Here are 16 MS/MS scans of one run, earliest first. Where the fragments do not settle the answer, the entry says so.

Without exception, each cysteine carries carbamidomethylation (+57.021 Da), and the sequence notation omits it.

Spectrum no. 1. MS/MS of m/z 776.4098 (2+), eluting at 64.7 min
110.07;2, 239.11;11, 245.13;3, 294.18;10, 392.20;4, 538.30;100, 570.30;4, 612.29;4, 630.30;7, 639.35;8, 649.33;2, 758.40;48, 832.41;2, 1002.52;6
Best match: AVLEHGITGN[Deamidated]GQVQK (prob. 0.45)
Matched peaks:
- 832.41: y8+
- 1002.52: y10+
- 570.30: y11++
- 110.07: H immonium

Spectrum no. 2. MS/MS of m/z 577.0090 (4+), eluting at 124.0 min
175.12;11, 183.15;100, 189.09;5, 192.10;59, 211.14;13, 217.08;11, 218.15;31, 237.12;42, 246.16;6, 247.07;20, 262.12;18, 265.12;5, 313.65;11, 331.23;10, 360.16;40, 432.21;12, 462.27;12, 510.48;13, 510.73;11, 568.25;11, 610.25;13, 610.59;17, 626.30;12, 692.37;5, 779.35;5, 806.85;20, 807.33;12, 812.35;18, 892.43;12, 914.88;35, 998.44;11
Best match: YTPISEADYQHWADGHGEAR at M+2 (prob. 0.99)
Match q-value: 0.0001
Matched peaks:
- 175.12: y1+
- 246.16: y2+
- 432.21: y4+
- 626.30: y6+
- 313.65: y6++
- 812.35: y8+
- 998.44: y9+
- 568.25: y10++
- 806.85: y14++
- 914.88: y16++
- 610.25: y16+++
- 510.48: y18++++
- 265.12: b2+
- 237.12: a2+
- 510.73: y18++++ 13C
- 610.59: y16+++ 13C

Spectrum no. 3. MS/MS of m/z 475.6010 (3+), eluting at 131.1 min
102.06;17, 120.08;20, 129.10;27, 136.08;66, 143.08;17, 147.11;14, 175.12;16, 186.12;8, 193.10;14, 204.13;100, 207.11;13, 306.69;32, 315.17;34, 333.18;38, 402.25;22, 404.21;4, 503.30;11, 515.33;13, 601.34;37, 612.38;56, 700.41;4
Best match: VNELGVAEPLVQR at M+1 (prob. 0.75); or VNELGVAEPIVQR at M+1 (prob. 0.10)
Leucine and isoleucine cannot be told apart here.
Matched peaks under the best match:
- 175.12: y1+
- 402.25: y3+
- 515.33: y4+
- 612.38: y5+
- 306.69: y5++
- 186.12: a2+
- 315.17: a3+
- 102.06: E immonium

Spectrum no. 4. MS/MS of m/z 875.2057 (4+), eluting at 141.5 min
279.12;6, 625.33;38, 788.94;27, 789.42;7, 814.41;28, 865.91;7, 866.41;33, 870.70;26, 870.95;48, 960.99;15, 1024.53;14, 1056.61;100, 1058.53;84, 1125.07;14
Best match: QRVIHVYTHDSIGLGEDGPTHQPIEQLTSLR at M+1 (prob. 0.60)
Matched peaks:
- 1056.61: y9+
- 788.94: y14++
- 1024.53: y19++
- 625.33: b10++
- 960.99: b17++
- 814.41: b22+++
- 870.70: prec-NH3++++
- 870.95: prec-NH3++++ 13C

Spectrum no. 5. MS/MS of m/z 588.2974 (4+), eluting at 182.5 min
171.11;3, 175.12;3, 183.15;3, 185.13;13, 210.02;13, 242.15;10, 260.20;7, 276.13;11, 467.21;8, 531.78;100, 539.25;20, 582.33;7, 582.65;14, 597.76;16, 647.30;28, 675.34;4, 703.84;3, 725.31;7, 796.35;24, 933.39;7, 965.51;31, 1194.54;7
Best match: ALIGAFAGQNLVNFHAADGSGYR at M+1 (prob. 0.80); or ALIGAFAGQN[Deamidated]LVNFHAADGSGYR (prob. 0.05)
Deamidation and a 13C precursor both add about 1 Da.
Matched peaks under the best match:
- 175.12: y1+
- 539.25: y5+
- 725.31: y7+
- 796.35: y8+
- 467.21: y9++
- 1194.54: y11+
- 597.76: y11++
- 647.30: y12++
- 703.84: y13++
- 185.13: b2+
- 242.15: internal-IGA
- 276.13: internal-GAF

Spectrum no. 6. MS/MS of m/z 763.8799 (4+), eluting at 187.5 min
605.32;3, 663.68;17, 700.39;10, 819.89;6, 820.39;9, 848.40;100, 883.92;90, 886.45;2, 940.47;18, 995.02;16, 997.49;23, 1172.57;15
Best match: DTEKLLADTANLAGDQADELREQIHER at M+1 (prob. 0.90)
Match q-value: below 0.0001
Matched peaks:
- 605.32: y9++
- 819.89: y13++
- 848.40: y14++
- 883.92: y15++
- 940.47: y16++
- 997.49: y17++
- 700.39: b6+
- 886.45: b8+
- 1172.57: b11+
- 820.39: b16-NH3++

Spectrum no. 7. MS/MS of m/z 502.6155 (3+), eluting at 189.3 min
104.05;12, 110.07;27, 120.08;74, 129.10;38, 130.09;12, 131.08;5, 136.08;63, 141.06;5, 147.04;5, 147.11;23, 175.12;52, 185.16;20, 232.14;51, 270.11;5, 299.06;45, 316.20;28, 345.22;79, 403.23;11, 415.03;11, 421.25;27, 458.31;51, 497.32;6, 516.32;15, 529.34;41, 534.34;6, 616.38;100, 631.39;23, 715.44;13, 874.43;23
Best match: LRNLFDDPLFVR at M+1 (prob. 0.90)
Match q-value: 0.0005
Matched peaks:
- 175.12: y1+
- 421.25: y3+
- 534.34: y4+
- 631.39: y5+
- 316.20: y5++
- 497.32: b4+
- 874.43: b7+
- 120.08: F immonium

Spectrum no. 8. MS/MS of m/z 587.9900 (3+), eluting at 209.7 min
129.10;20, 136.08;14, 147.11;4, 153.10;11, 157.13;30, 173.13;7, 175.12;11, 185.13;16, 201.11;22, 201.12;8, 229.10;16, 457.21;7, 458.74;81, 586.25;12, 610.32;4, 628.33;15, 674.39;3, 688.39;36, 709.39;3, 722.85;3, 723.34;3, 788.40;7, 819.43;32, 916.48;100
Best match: VTLSTSGVVPMIDELAK at M+2 (prob. 0.90)
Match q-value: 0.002
Matched peaks:
- 147.11: y1+
- 688.39: y6+
- 819.43: y7+
- 916.48: y8+
- 458.74: y8++
- 201.12: b2+
- 129.10: y1-H2O+
- 628.33: b7-H2O+
- 173.13: a2+
- 157.13: internal-LA-CO
- 185.13: internal-LA
- 201.11: internal-PM-CO
- 229.10: internal-PM
- 457.21: internal-PMID
- 586.25: internal-PMIDE

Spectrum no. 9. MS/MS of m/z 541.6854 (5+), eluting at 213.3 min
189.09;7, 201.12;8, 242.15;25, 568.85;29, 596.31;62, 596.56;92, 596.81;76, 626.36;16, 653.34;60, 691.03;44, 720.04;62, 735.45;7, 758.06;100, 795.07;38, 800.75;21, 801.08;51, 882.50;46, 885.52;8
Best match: STLQNSLERYEEDLTRIEVHLR at M+3 (prob. 0.90)
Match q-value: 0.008
Matched peaks:
- 568.85: y9++
- 626.36: y10++
- 653.34: y15+++
- 691.03: y16+++
- 720.04: y17+++
- 758.06: y18+++
- 800.75: y19+++
- 189.09: b2+
- 596.81: b10++
- 201.12: internal-SL
- 242.15: internal-LQ
- 801.08: y19+++ 13C

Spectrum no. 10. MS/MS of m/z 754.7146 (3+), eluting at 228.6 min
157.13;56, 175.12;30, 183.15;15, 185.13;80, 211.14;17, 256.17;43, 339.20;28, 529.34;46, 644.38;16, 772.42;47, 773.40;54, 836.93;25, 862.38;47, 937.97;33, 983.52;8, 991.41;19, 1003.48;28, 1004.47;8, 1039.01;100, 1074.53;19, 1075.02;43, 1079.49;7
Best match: LAAMSDERIEELMQDAGIIR at M+1 (prob. 0.90)
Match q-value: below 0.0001
Matched peaks:
- 175.12: y1+
- 529.34: y5+
- 644.38: y6+
- 772.42: y7+
- 836.93: y14++
- 937.97: y16++
- 1003.48: y17++
- 1039.01: y18++
- 1074.53: y19++
- 185.13: b2+
- 256.17: b3+
- 157.13: a2+

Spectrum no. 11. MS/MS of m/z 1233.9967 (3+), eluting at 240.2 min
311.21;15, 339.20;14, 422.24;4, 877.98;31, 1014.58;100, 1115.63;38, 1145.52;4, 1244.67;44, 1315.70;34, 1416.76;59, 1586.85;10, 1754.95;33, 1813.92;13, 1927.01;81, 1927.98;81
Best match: GTVLNLSLGFSHPVDYELPAGITAETPSQTDILIK at M+3 (prob. 0.55)
Matched peaks:
- 1014.58: y9+
- 1115.63: y10+
- 1244.67: y11+
- 1315.70: y12+
- 1416.76: y13+
- 1586.85: y15+
- 1754.95: y17+
- 877.98: y17++
- 339.20: internal-LPAG

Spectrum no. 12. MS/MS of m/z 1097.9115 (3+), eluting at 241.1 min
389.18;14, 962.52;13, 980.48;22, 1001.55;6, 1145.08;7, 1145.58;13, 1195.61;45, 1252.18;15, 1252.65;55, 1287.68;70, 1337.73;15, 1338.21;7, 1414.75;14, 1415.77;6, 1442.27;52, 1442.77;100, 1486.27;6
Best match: AFTSPLVALTYSDNPGLKGQLDLAIISEEAR at M+2 (prob. 0.90)
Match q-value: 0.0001
Matched peaks:
- 1414.75: y13+
- 962.52: y18++
- 1195.61: y22++
- 1252.18: y23++
- 1287.68: y24++
- 1442.27: y27++
- 1001.55: b10+
- 1145.08: b22++
- 389.18: b4-H2O+
- 1145.58: b22++ 13C
- 1442.77: y27++ 13C

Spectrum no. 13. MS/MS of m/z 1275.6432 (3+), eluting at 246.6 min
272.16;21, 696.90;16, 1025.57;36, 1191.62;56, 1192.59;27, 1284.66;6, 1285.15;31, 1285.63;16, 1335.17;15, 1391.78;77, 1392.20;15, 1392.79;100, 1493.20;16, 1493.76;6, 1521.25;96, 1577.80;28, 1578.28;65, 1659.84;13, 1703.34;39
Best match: TVAFSYIGSDITWPIYWHGALGQAKQDLDETALR at M+2 (prob. 0.60)
Matched peaks:
- 1191.62: y21++
- 1284.66: y22++
- 1335.17: y23++
- 1521.25: y27++
- 1577.80: y28++
- 272.16: b3+
- 1285.15: y22++ 13C

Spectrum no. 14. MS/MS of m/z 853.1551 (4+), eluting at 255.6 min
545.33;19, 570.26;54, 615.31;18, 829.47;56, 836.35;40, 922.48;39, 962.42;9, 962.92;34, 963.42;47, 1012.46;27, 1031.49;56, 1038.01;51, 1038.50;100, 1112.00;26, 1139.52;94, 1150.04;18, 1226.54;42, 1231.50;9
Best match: TLDDAVQQCAELAQAGDAVLLSPACASLDMFK at M+1 (prob. 0.40); or TLDDAVQQCAELAQ[Deamidated]AGDAVLLSPACASLDMFK (prob. 0.10)
Deamidation and a 13C precursor both add about 1 Da.
Matched peaks under the best match:
- 1139.52: y10+
- 570.26: y10++
- 1226.54: y11+
- 615.31: b6+
- 1231.50: b11+

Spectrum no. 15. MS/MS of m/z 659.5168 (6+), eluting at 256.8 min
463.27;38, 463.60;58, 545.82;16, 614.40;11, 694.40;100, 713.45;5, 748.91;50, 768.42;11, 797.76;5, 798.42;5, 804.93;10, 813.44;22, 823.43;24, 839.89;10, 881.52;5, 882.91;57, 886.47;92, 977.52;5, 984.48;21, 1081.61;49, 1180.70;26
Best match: LAIGYTLDELQNDITGGRTPASFEPSIDYVVTKLPR at M+2 (prob. 0.55)
Matched peaks:
- 614.40: y5+
- 713.45: y6+
- 545.82: y9++
- 694.40: y12++
- 463.27: y12+++
- 797.76: y22+++
- 463.60: y12+++ 13C

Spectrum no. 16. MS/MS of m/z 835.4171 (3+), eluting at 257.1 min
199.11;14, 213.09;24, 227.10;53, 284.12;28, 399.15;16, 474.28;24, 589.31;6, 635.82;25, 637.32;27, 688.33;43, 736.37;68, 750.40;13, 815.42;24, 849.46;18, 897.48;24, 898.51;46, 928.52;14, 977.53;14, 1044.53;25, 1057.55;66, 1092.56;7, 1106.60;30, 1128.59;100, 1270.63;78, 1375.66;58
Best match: SDTLREIIEAPDADQLFDWLR at M+1 (prob. 0.99)
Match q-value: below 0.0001
Matched peaks:
- 474.28: y3+
- 589.31: y4+
- 736.37: y5+
- 849.46: y6+
- 977.53: y7+
- 1092.56: y8+
- 1375.66: y11+
- 688.33: y11++
- 815.42: b7+
- 928.52: b8+
- 1057.55: b9+
- 1128.59: b10+
- 213.09: internal-PD
- 284.12: internal-APD
- 399.15: internal-PDAD

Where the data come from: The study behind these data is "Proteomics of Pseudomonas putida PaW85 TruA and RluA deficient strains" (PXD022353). The sample was prepared from Pseudomonas putida KT2440. The sample: strain: PaW85 (KT2440 isogenic); material: whole cells; genotype: wild type; medium: M9 glucose + casamino acids; time: mid-log phase. Digestion: trypsin. The experiment used LTQ Orbitrap XL as its mass spectrometer.